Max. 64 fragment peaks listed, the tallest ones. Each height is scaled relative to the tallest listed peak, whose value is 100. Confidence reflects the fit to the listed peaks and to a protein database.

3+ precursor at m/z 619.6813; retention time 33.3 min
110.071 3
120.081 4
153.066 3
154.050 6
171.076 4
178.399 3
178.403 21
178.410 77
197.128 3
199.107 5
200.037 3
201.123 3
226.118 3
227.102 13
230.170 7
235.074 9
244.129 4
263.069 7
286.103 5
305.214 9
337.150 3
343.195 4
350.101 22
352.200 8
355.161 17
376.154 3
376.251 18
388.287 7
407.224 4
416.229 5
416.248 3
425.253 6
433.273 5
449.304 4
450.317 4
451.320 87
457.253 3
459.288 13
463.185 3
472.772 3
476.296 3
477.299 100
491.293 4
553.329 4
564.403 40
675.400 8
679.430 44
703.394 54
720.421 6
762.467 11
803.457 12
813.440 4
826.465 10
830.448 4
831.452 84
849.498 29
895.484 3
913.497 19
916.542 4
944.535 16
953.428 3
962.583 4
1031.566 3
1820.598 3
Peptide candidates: unknown
Measured neutral mass: 1856.022 Da

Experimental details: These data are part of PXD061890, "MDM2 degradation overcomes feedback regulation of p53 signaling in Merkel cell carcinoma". Species: Homo sapiens. Proteolysis was carried out with trypsin. Fragmentation was carried out by HCD, with Orbitrap Fusion Lumos as the instrument.